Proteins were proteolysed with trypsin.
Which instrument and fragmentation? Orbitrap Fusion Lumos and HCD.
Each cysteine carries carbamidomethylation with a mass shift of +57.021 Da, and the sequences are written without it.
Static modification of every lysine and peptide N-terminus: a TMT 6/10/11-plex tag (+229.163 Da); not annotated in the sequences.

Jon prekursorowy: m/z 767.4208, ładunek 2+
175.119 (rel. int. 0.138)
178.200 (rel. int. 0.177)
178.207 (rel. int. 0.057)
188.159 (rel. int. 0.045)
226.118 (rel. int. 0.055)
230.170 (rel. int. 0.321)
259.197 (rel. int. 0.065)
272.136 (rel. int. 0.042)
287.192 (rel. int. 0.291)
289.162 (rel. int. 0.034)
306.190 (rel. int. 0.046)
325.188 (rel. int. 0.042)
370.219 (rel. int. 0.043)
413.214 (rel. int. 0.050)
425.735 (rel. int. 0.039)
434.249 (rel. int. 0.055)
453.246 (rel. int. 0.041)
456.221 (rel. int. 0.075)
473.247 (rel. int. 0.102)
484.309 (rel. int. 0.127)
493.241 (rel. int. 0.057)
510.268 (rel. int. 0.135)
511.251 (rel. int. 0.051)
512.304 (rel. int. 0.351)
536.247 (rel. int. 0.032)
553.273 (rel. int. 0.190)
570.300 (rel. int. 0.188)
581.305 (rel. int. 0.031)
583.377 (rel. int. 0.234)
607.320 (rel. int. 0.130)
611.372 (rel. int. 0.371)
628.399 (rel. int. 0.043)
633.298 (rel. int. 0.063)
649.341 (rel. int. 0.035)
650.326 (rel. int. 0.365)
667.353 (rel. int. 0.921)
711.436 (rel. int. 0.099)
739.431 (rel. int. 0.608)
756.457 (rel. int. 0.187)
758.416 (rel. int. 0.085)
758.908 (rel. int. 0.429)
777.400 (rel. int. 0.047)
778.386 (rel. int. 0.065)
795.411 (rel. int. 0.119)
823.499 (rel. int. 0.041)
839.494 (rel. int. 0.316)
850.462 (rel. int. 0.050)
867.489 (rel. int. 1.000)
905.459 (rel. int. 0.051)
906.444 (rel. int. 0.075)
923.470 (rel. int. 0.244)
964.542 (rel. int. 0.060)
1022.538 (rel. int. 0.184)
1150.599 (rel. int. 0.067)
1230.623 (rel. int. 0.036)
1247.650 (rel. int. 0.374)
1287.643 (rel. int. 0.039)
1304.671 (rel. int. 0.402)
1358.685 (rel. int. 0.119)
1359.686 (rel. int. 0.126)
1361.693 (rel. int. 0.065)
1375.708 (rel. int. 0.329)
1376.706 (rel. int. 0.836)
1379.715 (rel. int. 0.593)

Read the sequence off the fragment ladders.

Charge 2+ and m/z 767.4208 put the neutral mass of the precursor at 1532.827 Da.

In the y series, reading runs from the C-terminus and begins at water plus a proton (19.018):
y1 175.119: +156.101 = R
y2 289.162: +114.043 = N
y4 473.247: +184.085 = a gap that may be P + S (this step gives no order)
y5 570.300: +97.053 = P
y6 667.353: +97.053 = P
y7 795.411: +128.058 = Q
y8 923.470: +128.059 = Q
y9 1022.538: +99.068 = V
y10 1150.599: +128.061 = Q
y11 1247.650: +97.051 = P
From: last y ion; to: whole peptide (MH+); difference: 286.18 = G with the terminal +229.16

Series: b; read from: N-terminus; start: a proton (1.007):
b1 287.192: +286.185 = G with the terminal +229.16
b3 512.304: +225.112 = a gap that may be P + Q (this step gives no order)
b4 611.372: +99.068 = V
b5 739.431: +128.059 = Q
b6 867.489: +128.058 = Q
b7 964.542: +97.053 = P

Together the steps give GPQVQQPP<184.085>NR, with each open stretch written as its mass.

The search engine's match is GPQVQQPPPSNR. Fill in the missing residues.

Gap 184.085 -> PS (184.085)
Peptide mass: 1532.826 Da (calculated).

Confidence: 0.99
Fragment ions: [(175.119, "y1"), (289.162, "y2"), (473.247, "y4"), (570.300, "y5"), (667.353, "y6"), (795.411, "y7"), (923.470, "y8"), (1022.538, "y9"), (1150.599, "y10"), (1247.650, "y11"), (287.192, "b1"), (512.304, "b3"), (611.372, "b4"), (739.431, "b5"), (867.489, "b6"), (964.542, "b7"), (272.136, "y2-NH3"), (456.221, "y4-NH3"), (553.273, "y5-NH3"), (649.341, "y6-H2O"), (650.326, "y6-NH3"), (777.400, "y7-H2O"), (778.386, "y7-NH3"), (905.459, "y8-H2O"), (906.444, "y8-NH3"), (1230.623, "y11-NH3"), (850.462, "b6-NH3"), (259.197, "a1"), (484.309, "a3"), (583.377, "a4"), (711.436, "a5"), (839.494, "a6"), (758.416, "prec-H2O++"), (758.908, "prec-NH3++"), (226.118, "internal-PQ"), (325.188, "internal-PQV"), (453.246, "internal-PQVQ"), (493.241, "internal-PPPSN"), (581.305, "internal-PQVQQ"), (230.170, "tag ion")]